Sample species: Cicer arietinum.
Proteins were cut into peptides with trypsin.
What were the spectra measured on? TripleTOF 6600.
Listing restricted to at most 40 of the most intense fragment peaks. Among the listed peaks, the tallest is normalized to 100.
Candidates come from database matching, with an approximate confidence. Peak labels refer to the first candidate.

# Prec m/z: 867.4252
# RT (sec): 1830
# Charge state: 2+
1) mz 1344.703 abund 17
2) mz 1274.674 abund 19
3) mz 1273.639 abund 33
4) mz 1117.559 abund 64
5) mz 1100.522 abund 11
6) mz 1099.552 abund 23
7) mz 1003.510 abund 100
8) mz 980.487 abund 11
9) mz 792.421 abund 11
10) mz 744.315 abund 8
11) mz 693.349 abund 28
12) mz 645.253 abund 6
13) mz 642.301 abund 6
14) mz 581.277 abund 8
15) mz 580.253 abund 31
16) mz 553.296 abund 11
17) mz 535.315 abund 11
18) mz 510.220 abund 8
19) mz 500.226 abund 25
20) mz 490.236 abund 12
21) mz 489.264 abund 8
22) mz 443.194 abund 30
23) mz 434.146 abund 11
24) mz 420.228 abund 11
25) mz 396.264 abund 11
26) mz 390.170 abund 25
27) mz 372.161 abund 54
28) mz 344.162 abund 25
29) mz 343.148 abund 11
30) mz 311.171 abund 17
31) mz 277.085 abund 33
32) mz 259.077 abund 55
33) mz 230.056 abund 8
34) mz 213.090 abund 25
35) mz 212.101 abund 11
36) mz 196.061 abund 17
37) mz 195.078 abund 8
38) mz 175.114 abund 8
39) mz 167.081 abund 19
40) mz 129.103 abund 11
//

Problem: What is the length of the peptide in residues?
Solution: 15 amino acid residues.

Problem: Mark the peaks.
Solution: 1003.510: y8; 1117.559: y9; 259.077: b2-H2O; 372.161: b3-H2O; 277.085: b2; 1273.639: y11; 580.253: y4; 443.194: b4-H2O; 693.349: y5; 390.170: b3; 500.226: b5-H2O; 311.171: internal VNP; 1344.703: y12; 792.421: y6; 129.103: y1-H2O; 212.101: internal NP; 420.228: y3; 553.296: b6-CH4SO; 1100.522: y9-NH3; 744.315: internal PNVIC[+57.0215]C[+57.0215]

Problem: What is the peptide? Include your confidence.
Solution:
* EM[+15.9949]LAGVNPNVIC[+57.0215]C[+57.0215]LK - 0.99

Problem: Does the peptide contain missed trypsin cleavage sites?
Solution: No, none.

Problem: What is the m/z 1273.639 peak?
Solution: The peak at m/z 1273.639 is y11: the last 11 residues (GVNPNVICCLK), charge 1+.